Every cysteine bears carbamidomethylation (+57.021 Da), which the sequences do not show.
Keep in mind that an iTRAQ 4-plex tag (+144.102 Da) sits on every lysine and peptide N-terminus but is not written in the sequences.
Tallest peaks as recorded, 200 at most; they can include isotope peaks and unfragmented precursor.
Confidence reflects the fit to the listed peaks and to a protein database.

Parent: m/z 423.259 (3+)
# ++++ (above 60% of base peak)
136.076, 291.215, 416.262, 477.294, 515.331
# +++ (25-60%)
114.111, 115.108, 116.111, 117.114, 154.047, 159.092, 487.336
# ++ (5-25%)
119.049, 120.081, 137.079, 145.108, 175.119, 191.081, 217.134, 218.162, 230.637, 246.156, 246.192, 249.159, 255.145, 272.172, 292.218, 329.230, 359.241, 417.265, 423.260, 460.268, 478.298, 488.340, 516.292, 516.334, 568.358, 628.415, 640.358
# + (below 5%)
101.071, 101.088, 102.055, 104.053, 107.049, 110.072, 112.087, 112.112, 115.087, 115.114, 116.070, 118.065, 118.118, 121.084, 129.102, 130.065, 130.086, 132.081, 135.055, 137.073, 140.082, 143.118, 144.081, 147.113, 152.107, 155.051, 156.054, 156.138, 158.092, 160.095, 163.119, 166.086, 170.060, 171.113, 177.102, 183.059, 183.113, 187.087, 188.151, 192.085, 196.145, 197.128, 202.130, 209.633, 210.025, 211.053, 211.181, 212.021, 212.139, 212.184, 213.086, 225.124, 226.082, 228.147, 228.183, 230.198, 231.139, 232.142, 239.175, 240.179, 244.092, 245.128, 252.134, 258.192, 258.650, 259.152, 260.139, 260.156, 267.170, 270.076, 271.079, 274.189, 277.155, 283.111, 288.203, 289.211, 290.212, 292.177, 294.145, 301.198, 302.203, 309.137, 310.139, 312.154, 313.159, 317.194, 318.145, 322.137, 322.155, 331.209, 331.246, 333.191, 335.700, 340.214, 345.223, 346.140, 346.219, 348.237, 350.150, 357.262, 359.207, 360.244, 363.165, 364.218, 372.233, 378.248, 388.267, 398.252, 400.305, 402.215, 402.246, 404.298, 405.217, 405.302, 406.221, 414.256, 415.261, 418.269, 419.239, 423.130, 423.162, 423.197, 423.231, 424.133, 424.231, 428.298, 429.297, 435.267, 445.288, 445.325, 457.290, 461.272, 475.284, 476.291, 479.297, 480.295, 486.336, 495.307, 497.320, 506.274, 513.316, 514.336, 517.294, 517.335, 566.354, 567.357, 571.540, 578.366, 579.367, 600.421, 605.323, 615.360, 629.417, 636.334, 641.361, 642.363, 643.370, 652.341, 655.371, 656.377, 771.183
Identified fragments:
291.215  y1+
477.294  y2+
640.358  y3+
246.156  b1+
359.241  b2+
416.262  b3+
515.331  b4+
628.415  b5+
274.189  y1-NH3+
460.268  y2-NH3+
230.637  y2-NH3++
398.252  b3-H2O+
497.320  b4-H2O+
218.162  a1+
331.246  a2+
388.267  a3+
487.336  a4+
600.421  a5+
423.260  prec+++
143.118  internal-LG-CO
171.113  internal-LG
249.159  internal-LY-CO
277.155  internal-LY
322.155  internal-YW-CO
350.150  internal-YW
136.076  imm Y
159.092  imm W
145.108  tag ion
114.111  tag reporter
115.108  tag reporter
115.114  tag reporter
116.111  tag reporter
117.114  tag reporter
118.118  tag reporter isotope
137.079  imm Y isotope
160.095  imm W isotope
231.139  y2-NH3++ isotope
292.218  y1+ isotope
360.244  b2+ isotope
417.265  b3+ isotope
418.269  b3+ 2nd isotope
461.272  y2-NH3+ isotope
478.298  y2+ isotope
479.297  y2+ 2nd isotope
488.340  a4+ isotope
516.334  b4+ isotope
517.335  b4+ 2nd isotope
629.417  b5+ isotope
641.361  y3+ isotope
642.363  y3+ 2nd isotope
643.370  y3+ 3rd isotope
Putative peptide: TLGVLYWK
Assignment confidence: very strong
Alternative assignments: none
Mods: only the fixed ones
Intensity explained: 71%
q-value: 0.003
Species: Mus musculus

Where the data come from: Material from Mus musculus was analysed. Sample details: material: sperm; itraq mix: Cmtm4 knockout and wild type. The protease here was trypsin. Analysis was carried out on Q Exactive.